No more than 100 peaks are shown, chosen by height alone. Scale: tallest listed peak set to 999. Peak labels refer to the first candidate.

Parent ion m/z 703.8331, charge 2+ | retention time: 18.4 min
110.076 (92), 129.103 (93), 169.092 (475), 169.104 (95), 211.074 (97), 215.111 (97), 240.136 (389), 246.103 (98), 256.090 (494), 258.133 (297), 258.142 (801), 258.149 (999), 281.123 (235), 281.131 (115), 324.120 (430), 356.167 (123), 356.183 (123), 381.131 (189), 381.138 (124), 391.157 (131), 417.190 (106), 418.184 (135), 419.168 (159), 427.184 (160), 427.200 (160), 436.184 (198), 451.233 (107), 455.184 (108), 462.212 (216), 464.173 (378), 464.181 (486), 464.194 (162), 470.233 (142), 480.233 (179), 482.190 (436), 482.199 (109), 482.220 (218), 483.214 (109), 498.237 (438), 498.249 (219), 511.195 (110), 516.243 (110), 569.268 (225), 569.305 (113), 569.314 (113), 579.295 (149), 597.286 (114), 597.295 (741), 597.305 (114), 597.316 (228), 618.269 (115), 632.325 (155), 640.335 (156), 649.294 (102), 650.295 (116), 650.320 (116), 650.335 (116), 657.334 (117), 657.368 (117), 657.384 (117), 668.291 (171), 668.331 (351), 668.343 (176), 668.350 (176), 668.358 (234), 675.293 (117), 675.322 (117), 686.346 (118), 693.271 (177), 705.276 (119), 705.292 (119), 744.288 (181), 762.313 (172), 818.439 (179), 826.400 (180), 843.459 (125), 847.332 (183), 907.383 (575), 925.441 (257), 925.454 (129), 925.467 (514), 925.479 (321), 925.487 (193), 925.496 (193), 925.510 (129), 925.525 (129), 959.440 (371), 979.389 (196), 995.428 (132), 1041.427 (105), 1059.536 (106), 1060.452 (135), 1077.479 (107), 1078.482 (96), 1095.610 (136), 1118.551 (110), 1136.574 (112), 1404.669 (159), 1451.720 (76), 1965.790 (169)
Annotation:
  240.136 y3-H2O
  258.142 y3
  324.120 b3
  381.138 b4
  464.181 b5-H2O
  482.190 b5
  618.269 b7-H2O
  675.293 b8-H2O
  693.271 b8
  762.313 b9-H2O
  925.479 y12
  979.389 b12
  1060.452 b13-H2O
Best hit: (-17.03)-QPDGTPGGSGAAVAPAA, 90%
Elemental formula: C59H91N17O23; Monoisotopic mass: 1405.6474 Da; Precursor mass error: +3.0 ppm; Matched intensity: 19%; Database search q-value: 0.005; Source protein: Polypeptide N-acetylgalactosaminyltransferase 10 (GALNT10, Q86SR1); Residues: 35-51; Species: Homo sapiens; Precursor neutral mass: 1405.652 Da

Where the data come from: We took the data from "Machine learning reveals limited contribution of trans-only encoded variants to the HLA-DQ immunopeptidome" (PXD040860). Sample: Homo sapiens. Conditions of this sample: run type: fraction series; strain: IHW09043; material: HLA-homozygous B lymphoblastoid cells; medium: RPMI with 15% fetal bovine serum and sodium pyruvate; extract: HLA-DQ-bound peptides (SPVL3 antibody affinity eluate); fraction: RP-HPLC fraction 16. Enzyme: none (no digestion step). The experiment used TripleTOF 5600 as its mass spectrometer.